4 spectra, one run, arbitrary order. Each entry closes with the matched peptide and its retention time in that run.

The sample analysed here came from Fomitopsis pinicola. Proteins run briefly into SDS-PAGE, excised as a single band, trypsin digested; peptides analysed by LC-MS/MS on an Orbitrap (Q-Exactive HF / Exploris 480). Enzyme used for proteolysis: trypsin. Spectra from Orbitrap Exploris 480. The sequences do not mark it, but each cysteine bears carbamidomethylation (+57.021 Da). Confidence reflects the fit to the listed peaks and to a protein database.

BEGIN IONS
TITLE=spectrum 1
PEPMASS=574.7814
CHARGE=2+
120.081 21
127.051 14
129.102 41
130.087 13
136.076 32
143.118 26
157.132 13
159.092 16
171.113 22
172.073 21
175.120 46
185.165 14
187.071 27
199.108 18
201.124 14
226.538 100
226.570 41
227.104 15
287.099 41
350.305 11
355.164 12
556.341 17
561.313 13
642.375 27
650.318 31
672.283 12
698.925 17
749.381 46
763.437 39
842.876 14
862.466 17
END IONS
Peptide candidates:
1) GNDIVCMAIR: near certain, 99%
Peak assignments: 749.381: y(6), 175.120: y(1), 287.099: b(3), 650.318: y(5), 172.073: b(2), 862.466: y(7)
tR = 53.6 min

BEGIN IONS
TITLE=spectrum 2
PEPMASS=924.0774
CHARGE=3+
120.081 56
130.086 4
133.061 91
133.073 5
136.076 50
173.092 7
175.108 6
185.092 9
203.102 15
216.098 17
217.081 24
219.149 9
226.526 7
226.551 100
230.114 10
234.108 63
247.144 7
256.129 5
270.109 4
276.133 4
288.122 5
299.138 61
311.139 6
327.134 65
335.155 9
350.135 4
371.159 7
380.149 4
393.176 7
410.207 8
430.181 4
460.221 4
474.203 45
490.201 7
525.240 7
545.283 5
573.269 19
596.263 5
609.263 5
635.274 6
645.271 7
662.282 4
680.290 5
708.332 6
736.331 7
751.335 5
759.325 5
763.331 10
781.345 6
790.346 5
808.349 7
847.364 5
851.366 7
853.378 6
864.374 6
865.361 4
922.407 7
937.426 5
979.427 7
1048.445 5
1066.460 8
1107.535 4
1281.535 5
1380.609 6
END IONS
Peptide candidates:
1) YYFVYDAGSSQVGFATTQYTDATTN: near certain, 99%
Peak assignments: 133.061: y(1), 327.134: b(2), 234.108: y(2), 299.138: a(2), 120.081: immonium F, 136.076: immonium Y, 474.203: b(3), 217.081: y(2)-NH3, 573.269: b(4), 216.098: y(2)-H2O, 203.102: internal TT, 230.114: internal TQ, 219.149: internal FV-CO, 185.092: internal TT-H2O, 335.155: y(3), 1066.460: b(9), 410.207: internal YFV, 173.092: internal AT, 979.427: b(8), 851.366: b(6), 247.144: internal FV, 922.407: b(7), 736.331: b(5), 393.176: internal TQY, 175.108: internal TT-CO, 311.139: internal YF, 1380.609: b(12), 288.122: internal TDA, 1281.535: b(11), 1048.445: b(9)-H2O, 270.109: internal TDA-H2O, 350.135: internal YDA, 276.133: internal GFA
tR = 95.2 min

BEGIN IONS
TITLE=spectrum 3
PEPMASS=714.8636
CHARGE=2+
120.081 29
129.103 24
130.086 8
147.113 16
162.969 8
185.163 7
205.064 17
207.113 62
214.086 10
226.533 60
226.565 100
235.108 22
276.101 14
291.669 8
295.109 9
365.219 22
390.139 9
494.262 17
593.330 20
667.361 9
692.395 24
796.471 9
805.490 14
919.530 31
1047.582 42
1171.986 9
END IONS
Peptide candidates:
1) SFM(ox)GANIVVEFAK: near certain, 99%
Peak assignments: 207.113: a(2), 1047.582: y(10), 919.530: y(8), 120.081: immonium F, 692.395: y(6), 129.103: y(1)-H2O, 365.219: y(3), 235.108: b(2), 593.330: y(5), 205.064: internal M(ox)G, 494.262: y(4), 147.113: y(1), 805.490: y(7), 276.101: internal M(ox)GA, 295.109: internal FM(ox), 130.086: y(1)-NH3
tR = 73.5 min

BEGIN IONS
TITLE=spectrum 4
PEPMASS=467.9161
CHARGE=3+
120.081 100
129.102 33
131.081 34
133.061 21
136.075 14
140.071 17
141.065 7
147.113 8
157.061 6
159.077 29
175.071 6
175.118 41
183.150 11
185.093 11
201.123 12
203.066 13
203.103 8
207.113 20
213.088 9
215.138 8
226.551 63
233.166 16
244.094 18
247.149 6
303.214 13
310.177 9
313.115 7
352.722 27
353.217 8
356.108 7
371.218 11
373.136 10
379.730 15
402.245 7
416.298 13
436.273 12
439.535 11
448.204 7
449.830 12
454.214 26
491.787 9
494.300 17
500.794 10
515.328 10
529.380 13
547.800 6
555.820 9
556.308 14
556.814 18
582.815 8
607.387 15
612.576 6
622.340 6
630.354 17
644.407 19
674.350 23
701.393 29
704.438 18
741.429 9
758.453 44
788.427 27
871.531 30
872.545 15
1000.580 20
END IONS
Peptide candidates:
1) ASDQEINDLLKR: near certain, 99%
Peak assignments: 758.453: y(6), 175.118: y(1), 131.081: a(2), 871.531: y(7), 159.077: b(2), 1000.580: y(8), 644.407: y(5), 556.814: y(9)-NH3++ M+1, 379.730: y(6)++, 556.308: y(9)-NH3++, 416.298: y(3), 303.214: y(2), 529.380: y(4), 436.273: y(7)++, 371.218: y(6)-NH3++, 373.136: internal DQE, 500.794: y(8)++, 491.787: y(8)-H2O++, 555.820: y(9)-H2O++, 741.429: y(6)-NH3, 141.065: b(2)-H2O, 622.340: y(10)++
Another precursor seems to contribute: FSADLINR (2+), giving 402.245: y(3), 515.328: y(4), 630.354: y(5), 701.393: y(6), 788.427: y(7)
tR = 44.7 min